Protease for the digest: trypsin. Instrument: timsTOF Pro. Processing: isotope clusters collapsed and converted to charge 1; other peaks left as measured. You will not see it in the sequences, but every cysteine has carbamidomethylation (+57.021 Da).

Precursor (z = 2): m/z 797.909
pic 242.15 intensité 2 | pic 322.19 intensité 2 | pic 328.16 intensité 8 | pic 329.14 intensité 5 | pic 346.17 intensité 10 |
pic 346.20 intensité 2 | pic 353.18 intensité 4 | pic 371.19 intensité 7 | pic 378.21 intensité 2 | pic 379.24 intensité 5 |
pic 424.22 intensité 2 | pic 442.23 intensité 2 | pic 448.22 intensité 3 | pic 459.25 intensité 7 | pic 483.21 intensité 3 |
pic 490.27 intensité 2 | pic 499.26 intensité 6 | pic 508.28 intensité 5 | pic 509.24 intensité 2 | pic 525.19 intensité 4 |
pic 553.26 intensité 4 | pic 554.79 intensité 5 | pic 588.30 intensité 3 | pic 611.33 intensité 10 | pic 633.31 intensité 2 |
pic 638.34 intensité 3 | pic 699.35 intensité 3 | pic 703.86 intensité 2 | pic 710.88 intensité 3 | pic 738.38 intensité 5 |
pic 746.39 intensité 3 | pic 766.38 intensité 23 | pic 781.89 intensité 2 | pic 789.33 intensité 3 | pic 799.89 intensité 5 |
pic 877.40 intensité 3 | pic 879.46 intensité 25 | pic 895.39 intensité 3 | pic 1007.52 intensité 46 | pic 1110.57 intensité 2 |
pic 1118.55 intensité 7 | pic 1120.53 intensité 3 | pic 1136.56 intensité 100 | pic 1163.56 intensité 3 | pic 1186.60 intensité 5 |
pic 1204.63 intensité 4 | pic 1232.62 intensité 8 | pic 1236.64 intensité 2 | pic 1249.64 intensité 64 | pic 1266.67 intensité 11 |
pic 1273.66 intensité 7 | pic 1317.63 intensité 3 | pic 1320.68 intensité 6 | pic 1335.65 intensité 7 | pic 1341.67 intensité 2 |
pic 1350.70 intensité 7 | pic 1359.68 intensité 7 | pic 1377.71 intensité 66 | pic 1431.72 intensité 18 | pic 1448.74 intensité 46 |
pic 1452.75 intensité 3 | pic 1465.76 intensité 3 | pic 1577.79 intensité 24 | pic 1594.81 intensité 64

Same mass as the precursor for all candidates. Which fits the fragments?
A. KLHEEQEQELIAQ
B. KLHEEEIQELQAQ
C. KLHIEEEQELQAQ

Pick B, KLHEEEIQELQAQ. Matched b and y ions stand at 4 for A, 12 for B and 10 for C.

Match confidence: 0.99
Assigned peaks:
int. IQ: 242.15
y_3-H2O: 328.16
y_3-NH3: 329.14
y_3: 346.17
int. EIQ-H2O: 353.18
int. EIQ: 371.19
b_3: 379.24
y_4-NH3: 442.23
y_4: 459.25
b_4-H2O: 490.27
b_4: 508.28
int. LHEE: 509.24
int. HEEE: 525.19
y_5: 588.30
a_6: 738.38
b_6: 766.38
b_7: 879.46
b_8: 1007.52
b_9-H2O: 1118.55
b_9: 1136.56
b_10-NH3: 1232.62
b_10: 1249.64
b_11-H2O: 1359.68
b_11: 1377.71
b_12-NH3: 1431.72
b_12: 1448.74
precursor: 1594.81